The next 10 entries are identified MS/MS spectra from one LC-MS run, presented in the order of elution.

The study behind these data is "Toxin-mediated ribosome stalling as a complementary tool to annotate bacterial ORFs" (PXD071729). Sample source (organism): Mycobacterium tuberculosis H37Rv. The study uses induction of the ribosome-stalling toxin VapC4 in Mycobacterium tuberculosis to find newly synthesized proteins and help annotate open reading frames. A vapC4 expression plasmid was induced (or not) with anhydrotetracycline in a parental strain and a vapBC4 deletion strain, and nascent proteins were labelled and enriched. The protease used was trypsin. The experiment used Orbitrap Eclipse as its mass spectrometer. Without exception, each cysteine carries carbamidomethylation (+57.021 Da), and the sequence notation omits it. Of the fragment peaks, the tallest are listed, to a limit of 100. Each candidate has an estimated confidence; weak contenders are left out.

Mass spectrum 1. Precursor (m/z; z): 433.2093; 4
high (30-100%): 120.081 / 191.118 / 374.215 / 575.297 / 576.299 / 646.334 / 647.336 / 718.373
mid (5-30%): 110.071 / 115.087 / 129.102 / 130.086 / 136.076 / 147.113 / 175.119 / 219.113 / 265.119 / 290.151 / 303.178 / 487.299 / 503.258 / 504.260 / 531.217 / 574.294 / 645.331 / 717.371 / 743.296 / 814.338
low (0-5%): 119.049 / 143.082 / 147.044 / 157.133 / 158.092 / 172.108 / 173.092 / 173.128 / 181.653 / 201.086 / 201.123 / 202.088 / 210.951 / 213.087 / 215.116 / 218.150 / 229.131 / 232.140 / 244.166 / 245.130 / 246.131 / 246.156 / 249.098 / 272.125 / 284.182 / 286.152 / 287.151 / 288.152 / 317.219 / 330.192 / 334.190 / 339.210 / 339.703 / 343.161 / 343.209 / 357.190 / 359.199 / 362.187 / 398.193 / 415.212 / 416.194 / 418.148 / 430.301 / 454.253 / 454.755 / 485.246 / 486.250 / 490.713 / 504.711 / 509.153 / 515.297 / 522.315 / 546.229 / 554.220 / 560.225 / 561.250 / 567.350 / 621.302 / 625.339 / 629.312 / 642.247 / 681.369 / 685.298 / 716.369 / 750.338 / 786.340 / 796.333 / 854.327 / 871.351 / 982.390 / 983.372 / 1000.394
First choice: YESGDRDPDQHIVAK [99%]
Modifications: none
Intensity explained: 23%
Cleavages seen: 7 of 14
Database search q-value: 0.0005
Measured neutral mass: 1728.808 Da
Order not fixed by the main ion series: Y1-G4, D5-D7, P8-Q10
Explained peaks:
147.113,y1
218.150,y2
317.219,y3
430.301,y4
284.182,y5++
454.253,y8++
647.336,y11++
129.102,y1-H2O
130.086,y1-NH3
201.123,y2-NH3
339.703,y6-NH3++
503.258,y9-NH3++
642.247,b11-NH3++
265.119,a2
110.071,imm H
136.076,imm Y
Probably co-isolated: FAAAEAAGR, charge 2, m/z 432.22; its peaks: y1 175.119, b2 219.113, y2 232.140, b3 290.151, y3 303.178, y4 374.215, y6 574.294, y7 645.331, y8 716.369

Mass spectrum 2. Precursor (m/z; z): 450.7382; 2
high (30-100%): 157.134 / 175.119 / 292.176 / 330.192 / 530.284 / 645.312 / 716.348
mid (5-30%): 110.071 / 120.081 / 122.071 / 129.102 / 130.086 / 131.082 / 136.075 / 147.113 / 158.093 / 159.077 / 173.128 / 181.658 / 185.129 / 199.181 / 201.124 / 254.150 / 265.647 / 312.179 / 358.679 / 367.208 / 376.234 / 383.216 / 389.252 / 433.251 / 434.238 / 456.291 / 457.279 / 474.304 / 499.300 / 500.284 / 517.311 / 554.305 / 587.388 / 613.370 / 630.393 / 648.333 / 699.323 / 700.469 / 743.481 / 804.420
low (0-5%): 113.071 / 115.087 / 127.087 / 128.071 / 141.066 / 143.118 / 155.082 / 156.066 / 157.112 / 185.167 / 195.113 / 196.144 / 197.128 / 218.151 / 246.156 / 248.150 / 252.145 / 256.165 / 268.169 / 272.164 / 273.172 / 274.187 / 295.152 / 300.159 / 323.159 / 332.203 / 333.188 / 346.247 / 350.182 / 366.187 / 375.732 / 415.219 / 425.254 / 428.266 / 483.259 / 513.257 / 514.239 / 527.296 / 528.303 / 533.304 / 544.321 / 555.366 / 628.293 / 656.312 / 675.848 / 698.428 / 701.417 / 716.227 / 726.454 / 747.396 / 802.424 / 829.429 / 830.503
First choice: ALADFAHR [99%]
Modifications: none
Intensity explained: 46%
Cleavages seen: 7 of 7
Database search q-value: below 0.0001
Measured neutral mass: 899.462 Da
Order not fixed by the main ion series: none
Explained peaks:
175.119,y1
312.179,y2
383.216,y3
530.284,y4
265.647,y4++
645.312,y5
323.159,y5++
716.348,y6
358.679,y6++
829.429,y7
415.219,y7++
185.129,b2
256.165,b3
158.093,y1-NH3
295.152,y2-NH3
366.187,y3-NH3
513.257,y4-NH3
699.323,y6-NH3
157.134,a2
110.071,imm H
120.081,imm F

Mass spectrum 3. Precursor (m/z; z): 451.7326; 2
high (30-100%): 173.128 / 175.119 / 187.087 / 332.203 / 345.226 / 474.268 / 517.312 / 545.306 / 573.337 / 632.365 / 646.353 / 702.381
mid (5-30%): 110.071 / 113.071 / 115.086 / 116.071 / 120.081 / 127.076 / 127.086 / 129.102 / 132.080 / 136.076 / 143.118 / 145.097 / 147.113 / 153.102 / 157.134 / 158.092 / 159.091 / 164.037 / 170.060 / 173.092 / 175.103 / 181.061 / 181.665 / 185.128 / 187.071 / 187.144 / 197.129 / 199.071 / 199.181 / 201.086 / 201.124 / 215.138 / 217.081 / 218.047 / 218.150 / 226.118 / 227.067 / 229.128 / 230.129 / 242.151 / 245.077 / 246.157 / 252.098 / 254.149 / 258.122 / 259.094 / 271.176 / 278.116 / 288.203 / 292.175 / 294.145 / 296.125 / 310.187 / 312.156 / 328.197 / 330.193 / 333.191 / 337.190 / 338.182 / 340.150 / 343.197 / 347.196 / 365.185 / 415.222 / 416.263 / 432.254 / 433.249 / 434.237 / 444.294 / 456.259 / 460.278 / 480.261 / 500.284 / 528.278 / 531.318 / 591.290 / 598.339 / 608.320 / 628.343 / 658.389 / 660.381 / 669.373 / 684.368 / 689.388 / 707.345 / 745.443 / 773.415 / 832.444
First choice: EDLAEGLR [99%]
Modifications: none
Intensity explained: 30%
Cleavages seen: 7 of 7
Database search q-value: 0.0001
Measured neutral mass: 901.451 Da
Order not fixed by the main ion series: none
Explained peaks:
175.119,y1
288.203,y2
345.226,y3
474.268,y4
545.306,y5
658.389,y6
773.415,y7
245.077,b2
158.092,y1-NH3
271.176,y2-NH3
328.197,y3-NH3
456.259,y4-H2O
528.278,y5-NH3
227.067,b2-H2O
340.150,b3-H2O
217.081,a2

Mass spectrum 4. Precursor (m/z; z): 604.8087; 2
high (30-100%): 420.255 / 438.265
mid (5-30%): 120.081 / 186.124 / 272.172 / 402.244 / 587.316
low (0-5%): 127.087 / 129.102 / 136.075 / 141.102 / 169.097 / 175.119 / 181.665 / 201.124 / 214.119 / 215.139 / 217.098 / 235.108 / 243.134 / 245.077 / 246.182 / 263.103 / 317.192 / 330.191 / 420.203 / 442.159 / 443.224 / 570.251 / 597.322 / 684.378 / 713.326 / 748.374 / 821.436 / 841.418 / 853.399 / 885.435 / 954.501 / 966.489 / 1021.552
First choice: IEIGCYQGLR [90%]
Modifications: only the fixed ones
Intensity explained: 6%
Cleavages seen: 3 of 9
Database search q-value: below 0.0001
Measured neutral mass: 1207.603 Da
Order not fixed by the main ion series: I1-E2, G4-L9
Explained peaks:
175.119,y1
853.399,y7
966.489,y8
243.134,b2
215.139,a2
136.075,imm Y

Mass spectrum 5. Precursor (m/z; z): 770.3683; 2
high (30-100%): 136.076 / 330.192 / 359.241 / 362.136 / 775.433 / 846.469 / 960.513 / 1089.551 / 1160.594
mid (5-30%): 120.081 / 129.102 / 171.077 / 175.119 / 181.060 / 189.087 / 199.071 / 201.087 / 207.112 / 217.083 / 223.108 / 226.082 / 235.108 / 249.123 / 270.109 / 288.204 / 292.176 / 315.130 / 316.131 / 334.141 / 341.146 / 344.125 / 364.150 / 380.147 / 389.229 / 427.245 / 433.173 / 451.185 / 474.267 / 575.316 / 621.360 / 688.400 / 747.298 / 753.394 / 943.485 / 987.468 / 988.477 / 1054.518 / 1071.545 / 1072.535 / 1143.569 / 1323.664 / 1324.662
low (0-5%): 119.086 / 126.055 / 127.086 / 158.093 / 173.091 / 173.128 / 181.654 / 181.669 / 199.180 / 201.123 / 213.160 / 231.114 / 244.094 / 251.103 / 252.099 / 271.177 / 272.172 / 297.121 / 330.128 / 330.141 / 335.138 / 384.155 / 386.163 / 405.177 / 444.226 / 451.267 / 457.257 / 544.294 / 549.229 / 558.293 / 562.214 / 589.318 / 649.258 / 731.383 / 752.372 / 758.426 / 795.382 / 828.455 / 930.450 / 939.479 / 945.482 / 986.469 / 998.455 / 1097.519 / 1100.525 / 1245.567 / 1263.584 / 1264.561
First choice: ESYAENASLTDALR [99%]
Modifications: none
Intensity explained: 69%
Cleavages seen: 12 of 13
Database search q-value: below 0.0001
Measured neutral mass: 1538.722 Da
Order not fixed by the main ion series: E1-S2
Explained peaks:
175.119,y1
288.204,y2
359.241,y3
474.267,y4
575.316,y5
688.400,y6
775.433,y7
846.469,y8
960.513,y9
1089.551,y10
1160.594,y11
1323.664,y12
217.083,b2
380.147,b3
451.185,b4
158.093,y1-NH3
271.177,y2-NH3
558.293,y5-NH3
828.455,y8-H2O
943.485,y9-NH3
1071.545,y10-H2O
1072.535,y10-NH3
1143.569,y11-NH3
199.071,b2-H2O
362.136,b3-H2O
433.173,b4-H2O
562.214,b5-H2O
747.298,b7-H2O
189.087,a2
173.091,int. AE-CO
173.128,int. SL-CO
201.087,int. AE
201.123,int. SL
207.112,int. YA-CO
223.108,int. SY-CO
226.082,int. EN-H2O
235.108,int. YA
244.094,int. EN
251.103,int. SY
297.121,int. AEN-H2O
315.130,int. AEN
364.150,int. YAE
136.076,imm Y
1324.662,y12 13C

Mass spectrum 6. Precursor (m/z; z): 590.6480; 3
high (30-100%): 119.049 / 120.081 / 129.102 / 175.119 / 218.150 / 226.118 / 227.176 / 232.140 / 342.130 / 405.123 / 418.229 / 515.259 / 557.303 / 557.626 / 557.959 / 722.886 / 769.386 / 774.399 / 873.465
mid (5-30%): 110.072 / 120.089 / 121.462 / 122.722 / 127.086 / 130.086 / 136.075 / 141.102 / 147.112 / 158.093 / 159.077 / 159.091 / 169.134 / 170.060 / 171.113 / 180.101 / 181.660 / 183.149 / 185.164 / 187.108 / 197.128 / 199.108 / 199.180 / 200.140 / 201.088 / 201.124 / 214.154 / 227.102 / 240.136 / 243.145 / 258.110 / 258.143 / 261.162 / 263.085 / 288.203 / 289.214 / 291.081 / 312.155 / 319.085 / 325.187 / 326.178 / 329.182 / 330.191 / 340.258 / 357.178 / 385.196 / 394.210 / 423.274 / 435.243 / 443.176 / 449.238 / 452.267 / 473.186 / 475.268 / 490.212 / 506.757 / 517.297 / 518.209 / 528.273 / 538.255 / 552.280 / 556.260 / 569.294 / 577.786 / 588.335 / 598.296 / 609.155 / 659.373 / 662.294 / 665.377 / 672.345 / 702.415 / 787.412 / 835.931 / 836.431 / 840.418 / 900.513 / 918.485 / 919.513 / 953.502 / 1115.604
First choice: VPEDTLNKVDAAVAEAK [99%]
Modifications: none
Intensity explained: 39%
Cleavages seen: 13 of 16
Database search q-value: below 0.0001
Measured neutral mass: 1768.922 Da
Order not fixed by the main ion series: T5-L6, N7-K8, A14-E15
Explained peaks:
147.112,y1
218.150,y2
418.229,y4
517.297,y5
588.335,y6
659.373,y7
330.191,y7++
774.399,y8
873.465,y9
1115.604,y11
665.377,y13++
722.886,y14++
787.412,y15++
835.931,y16++
557.626,y16+++
197.128,b2
449.238,b8++
129.102,y1-H2O
130.086,y1-NH3
200.140,y2-H2O
201.124,y2-NH3
329.182,y3-H2O
169.134,a2
258.110,int. DAA
342.130,int. PED
357.178,int. VDAA
443.176,int. PEDT
556.260,int. PEDTL
557.959,y16+++ 13C
836.431,y16++ 13C

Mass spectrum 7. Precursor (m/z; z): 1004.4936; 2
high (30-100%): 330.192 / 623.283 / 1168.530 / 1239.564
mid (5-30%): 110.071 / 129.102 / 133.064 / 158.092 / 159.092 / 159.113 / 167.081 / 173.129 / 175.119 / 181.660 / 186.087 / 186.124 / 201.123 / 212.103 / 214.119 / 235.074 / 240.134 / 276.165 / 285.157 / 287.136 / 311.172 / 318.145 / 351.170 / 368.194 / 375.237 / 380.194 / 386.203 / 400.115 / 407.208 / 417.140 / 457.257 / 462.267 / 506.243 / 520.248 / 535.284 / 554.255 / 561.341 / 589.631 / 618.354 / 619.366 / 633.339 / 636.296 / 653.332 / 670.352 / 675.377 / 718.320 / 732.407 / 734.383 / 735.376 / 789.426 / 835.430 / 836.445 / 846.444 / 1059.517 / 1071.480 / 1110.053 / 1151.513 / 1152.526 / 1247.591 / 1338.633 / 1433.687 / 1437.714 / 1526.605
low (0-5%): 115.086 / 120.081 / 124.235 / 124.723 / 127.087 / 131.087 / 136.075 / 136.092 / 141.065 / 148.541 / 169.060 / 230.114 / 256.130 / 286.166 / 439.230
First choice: ANVTANVVAPGYIDTDMTR [99%]
Modifications: none
Intensity explained: 40%
Cleavages seen: 12 of 18
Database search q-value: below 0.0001
Measured neutral mass: 2006.973 Da
Order not fixed by the main ion series: A1-N2, A5-N6, G11-D14, T15-D16
Explained peaks:
175.119,y1
276.165,y2
407.208,y3
623.283,y5
1071.480,y9
1168.530,y10
1239.564,y11
1338.633,y12
1437.714,y13
186.087,b2
285.157,b3
386.203,b4
670.352,b7
1151.513,y10-NH3
169.060,b2-NH3
368.194,b4-H2O
439.230,b5-H2O
554.255,b6-NH3
653.332,b7-NH3
158.092,a2
287.136,int. TAN
318.145,int. PGY
136.075,imm Y
1152.526,y10-NH3 13C

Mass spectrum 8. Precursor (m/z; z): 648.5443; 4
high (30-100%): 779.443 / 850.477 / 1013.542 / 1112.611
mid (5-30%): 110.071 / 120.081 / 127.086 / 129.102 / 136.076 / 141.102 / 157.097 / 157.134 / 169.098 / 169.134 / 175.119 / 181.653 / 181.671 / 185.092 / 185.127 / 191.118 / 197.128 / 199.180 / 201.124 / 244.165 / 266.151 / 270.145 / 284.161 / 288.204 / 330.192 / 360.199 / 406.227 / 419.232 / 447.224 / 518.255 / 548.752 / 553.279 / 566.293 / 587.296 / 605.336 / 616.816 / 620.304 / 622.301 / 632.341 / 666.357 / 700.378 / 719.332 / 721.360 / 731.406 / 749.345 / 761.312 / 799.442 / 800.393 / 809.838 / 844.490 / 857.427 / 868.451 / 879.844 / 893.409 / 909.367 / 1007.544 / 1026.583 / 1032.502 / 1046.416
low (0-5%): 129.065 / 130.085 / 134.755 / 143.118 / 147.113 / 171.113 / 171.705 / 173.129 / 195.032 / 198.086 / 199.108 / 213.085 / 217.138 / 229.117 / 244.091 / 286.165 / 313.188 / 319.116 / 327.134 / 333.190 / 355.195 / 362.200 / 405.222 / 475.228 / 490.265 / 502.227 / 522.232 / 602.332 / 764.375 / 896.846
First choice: ARPFDLVSSPSVCEHCASGCAQR [90%]
Modifications: only the fixed ones
Intensity explained: 17%
Cleavages seen: 9 of 22
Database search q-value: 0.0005
Measured neutral mass: 2590.148 Da
Order not fixed by the main ion series: A1-D5, S11-E14, A17-Q22
Explained peaks:
175.119,y1
749.345,y7
909.367,y8
1046.416,y9
761.312,y13++
809.838,y14++
896.846,y16++
587.296,b5
700.378,b6
799.442,b7
868.451,b8-H2O
764.375,b14-H2O++
110.071,imm H
120.081,imm F
Probably co-isolated: SPVYALINTYR, charge 2, m/z 648.85; its peaks: b2 185.092, b3 284.161, b4 447.224, y5 666.357, y6 779.443, y7 850.477, y8 1013.542, y9 1112.611

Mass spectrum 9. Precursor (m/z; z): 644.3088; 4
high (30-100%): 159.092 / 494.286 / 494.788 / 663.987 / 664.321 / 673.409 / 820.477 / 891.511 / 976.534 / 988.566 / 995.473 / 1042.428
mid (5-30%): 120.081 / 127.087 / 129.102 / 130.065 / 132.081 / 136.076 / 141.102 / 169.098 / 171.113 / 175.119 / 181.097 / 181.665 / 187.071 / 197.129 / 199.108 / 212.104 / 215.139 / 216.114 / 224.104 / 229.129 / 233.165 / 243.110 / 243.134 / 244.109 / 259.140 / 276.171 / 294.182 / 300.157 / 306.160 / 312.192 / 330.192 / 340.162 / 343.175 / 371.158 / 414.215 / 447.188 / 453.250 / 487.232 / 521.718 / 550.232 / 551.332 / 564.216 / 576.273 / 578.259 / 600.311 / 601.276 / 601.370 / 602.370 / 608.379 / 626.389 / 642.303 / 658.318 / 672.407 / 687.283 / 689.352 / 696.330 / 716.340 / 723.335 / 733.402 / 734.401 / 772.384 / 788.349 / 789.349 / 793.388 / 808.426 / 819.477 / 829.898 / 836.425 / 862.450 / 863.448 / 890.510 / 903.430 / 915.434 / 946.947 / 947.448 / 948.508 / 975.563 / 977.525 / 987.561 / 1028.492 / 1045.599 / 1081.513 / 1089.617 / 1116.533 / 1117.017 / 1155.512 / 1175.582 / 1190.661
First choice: VGWAGNPSFDLFKLPEEHDEMR [99%]
Modifications: none
Intensity explained: 34%
Cleavages seen: 14 of 21
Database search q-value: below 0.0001
Measured neutral mass: 2573.206 Da
Order not fixed by the main ion series: V1-W3, G5-N6, L11-F12, P15-E17, D19-E20
Explained peaks:
175.119,y1
306.160,y2
550.232,y4
687.283,y5
1042.428,y8
521.718,y8++
1155.512,y9
578.259,y9++
642.303,y10++
772.384,y12++
829.898,y13++
903.430,y14++
946.947,y15++
995.473,y16++
663.987,y16+++
1116.533,y19++
343.175,b3
414.215,b4
664.321,b7-H2O
129.102,a2
243.110,int. AGN
340.162,int. AGNP
447.188,int. PSFD
120.081,imm F
159.092,imm W
947.448,y15++ 13C

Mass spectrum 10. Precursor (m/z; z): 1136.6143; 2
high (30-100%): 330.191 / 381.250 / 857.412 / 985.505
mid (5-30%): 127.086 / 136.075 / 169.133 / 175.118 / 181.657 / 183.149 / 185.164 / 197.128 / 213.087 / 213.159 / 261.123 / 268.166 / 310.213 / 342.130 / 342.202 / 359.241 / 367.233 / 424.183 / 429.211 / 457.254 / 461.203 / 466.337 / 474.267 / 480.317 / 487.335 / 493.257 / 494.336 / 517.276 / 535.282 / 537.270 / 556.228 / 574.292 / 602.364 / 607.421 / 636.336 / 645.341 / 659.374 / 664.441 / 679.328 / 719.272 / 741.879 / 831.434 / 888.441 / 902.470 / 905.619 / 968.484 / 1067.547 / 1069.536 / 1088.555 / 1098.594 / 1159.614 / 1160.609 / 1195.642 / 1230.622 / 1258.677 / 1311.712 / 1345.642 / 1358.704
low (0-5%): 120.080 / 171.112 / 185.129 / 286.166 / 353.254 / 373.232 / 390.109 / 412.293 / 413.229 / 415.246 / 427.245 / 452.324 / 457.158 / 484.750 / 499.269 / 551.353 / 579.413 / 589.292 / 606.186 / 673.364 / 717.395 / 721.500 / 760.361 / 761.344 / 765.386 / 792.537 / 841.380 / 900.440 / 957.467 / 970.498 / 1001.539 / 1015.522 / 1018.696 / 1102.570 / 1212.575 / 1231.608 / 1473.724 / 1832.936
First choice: IVEVPYAEIVASVASVSAGPGTR [90%]
Modifications: none
Intensity explained: 10%
Cleavages seen: 10 of 22
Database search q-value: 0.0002
Measured neutral mass: 2271.214 Da
Order not fixed by the main ion series: I1-V2, V4-I9, S15-V16, S17-T22
Explained peaks:
175.118,y1
645.341,y7
831.434,y9
902.470,y10
1001.539,y11
1088.555,y12
1159.614,y13
1258.677,y14
213.159,b2
342.202,b3
185.164,a2
136.075,imm Y
1160.609,y13 13C
Probably co-isolated: KLGIPVIAILDTNCDPDEVDYPIPGNDDAIR, charge 3, m/z 1136.91; its peaks: y3 359.241, b4 412.293, y4 474.267, y5 589.292, b7 721.500, y7 760.361, b8 792.537, y8 857.412, b9 905.619, y9 970.498, y10 1067.547, y12 1345.642